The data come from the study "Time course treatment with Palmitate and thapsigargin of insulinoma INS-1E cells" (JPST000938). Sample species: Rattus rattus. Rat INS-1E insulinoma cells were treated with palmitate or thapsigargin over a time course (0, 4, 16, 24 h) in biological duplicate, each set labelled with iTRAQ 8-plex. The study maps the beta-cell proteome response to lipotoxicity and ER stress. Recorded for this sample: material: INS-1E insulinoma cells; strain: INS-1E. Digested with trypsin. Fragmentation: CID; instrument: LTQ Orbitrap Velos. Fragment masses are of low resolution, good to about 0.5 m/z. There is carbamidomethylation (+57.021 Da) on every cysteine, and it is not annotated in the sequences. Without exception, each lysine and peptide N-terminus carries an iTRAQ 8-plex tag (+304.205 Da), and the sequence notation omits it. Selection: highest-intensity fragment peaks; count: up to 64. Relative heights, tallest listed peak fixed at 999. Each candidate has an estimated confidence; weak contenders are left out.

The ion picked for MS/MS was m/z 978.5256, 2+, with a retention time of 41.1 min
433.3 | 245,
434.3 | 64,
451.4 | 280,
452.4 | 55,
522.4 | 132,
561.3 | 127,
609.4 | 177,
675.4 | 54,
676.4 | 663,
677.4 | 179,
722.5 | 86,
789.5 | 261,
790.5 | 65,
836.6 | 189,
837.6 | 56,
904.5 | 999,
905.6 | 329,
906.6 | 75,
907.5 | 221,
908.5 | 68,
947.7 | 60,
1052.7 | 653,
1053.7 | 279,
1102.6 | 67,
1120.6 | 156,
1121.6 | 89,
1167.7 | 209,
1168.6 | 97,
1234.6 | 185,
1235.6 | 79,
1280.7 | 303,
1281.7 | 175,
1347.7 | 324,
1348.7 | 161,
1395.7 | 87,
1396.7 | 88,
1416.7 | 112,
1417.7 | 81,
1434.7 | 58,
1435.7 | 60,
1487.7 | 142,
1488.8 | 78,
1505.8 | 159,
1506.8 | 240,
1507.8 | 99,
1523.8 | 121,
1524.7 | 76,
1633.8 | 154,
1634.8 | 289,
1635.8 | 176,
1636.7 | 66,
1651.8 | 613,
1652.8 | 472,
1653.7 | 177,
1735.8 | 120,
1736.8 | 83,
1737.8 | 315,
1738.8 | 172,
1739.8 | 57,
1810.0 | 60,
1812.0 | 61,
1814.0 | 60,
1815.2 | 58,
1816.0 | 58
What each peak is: 433.3 = b1, 451.4 = y1, 452.4 = y1 13C, 522.4 = y2, 561.3 = b2, 609.4 = y3, 676.4 = b3, 677.4 = b3 13C, 722.5 = y4, 789.5 = b4, 790.5 = b4 13C, 836.6 = y5, 837.6 = y5 13C, 904.5 = b5, 905.6 = b5 13C, 947.7 = y6-18, 1052.7 = y7, 1053.7 = y7 13C, 1102.6 = b7-18, 1120.6 = b7, 1121.6 = b7 13C, 1167.7 = y8, 1168.6 = y8 13C, 1234.6 = b8, 1235.6 = b8 13C, 1280.7 = y9, 1281.7 = y9 13C, 1347.7 = b9, 1348.7 = b9 13C, 1395.7 = y10, 1396.7 = y10 13C, 1416.7 = b10-18, 1417.7 = b10-18 13C, 1434.7 = b10, 1435.7 = b10 13C, 1487.7 = b11-18, 1505.8 = b11, 1506.8 = y11-17, 1507.8 = y11-17 13C, 1523.8 = y11, 1524.7 = y11 13C
Candidate sequences:
1. QQDIDSENLSAK (confident, 99%)
Chemical formula: C68[13C]14H138N22[15N]2O30
Error: -2.8 ppm
Cleavages seen: 10 of 11
Stretches of unproven order: S6-E7